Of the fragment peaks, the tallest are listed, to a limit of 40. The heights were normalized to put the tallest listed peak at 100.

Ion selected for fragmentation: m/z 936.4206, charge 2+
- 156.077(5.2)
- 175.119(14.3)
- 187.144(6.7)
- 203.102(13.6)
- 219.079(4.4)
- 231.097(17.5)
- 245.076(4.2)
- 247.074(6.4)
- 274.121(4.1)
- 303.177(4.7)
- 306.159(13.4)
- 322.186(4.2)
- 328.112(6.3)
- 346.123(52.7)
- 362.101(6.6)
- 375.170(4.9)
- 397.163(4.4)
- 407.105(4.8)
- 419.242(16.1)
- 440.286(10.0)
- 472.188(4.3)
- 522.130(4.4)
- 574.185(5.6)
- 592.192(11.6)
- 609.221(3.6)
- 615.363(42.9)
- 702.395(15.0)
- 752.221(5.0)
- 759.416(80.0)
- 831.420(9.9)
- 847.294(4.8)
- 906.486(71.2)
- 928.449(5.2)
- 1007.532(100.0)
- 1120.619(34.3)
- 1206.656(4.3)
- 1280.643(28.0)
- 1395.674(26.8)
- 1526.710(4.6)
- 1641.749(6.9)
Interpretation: TEDMDC[Carbamidomethyl]LTFGSPVLMR, 99%
Molecular formula: C78H126N20O27S3 | Theoretical neutral mass: 1870.8263 Da | Precursor error: +0.2 ppm | Share of listed intensity explained: 91% | Backbone bonds with an ion: 13 of 15 | Measured neutral mass: 1870.827 Da
Identified fragments: y1 +R at 175.119, y2 +M at 306.159, y3 +L at 419.242, y5 +PV at 615.363, y6 +S at 702.395, y7 +G at 759.416, y8 +F at 906.486, y9 +T at 1007.532, y10 +L at 1120.619, y11 +C[Carbamidomethyl] at 1280.643, y12 +D at 1395.674, y13 +M at 1526.710, y14 +D at 1641.749, b2 +TE at 231.097, b3 +D at 346.123, b5 +MD at 592.192, b6 +C[Carbamidomethyl] at 752.221, b3-H2O at 328.112, b5-H2O at 574.185, b7-H2O at 847.294, a2 at 203.102, DM-CO internal at 219.079, ED internal at 245.076, DM internal at 247.074, C[Carbamidomethyl]L internal at 274.121, DMD internal at 362.101, C[Carbamidomethyl]LT internal at 375.170, MDC[Carbamidomethyl] internal at 407.105, DMDC[Carbamidomethyl] internal at 522.130

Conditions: The origin of the sample is Homo sapiens. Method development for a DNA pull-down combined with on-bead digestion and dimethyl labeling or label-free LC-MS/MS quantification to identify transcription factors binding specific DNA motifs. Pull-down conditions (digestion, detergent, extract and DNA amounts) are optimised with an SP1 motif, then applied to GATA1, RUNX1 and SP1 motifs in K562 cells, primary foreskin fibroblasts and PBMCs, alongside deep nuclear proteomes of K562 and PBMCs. The sample: strain: K562; treatment: none (nuclear proteome); extract: nuclear extract, FASP digest; method: label-free, SAX fractionation; fraction: SAX pH 3. Frag. method: HCD.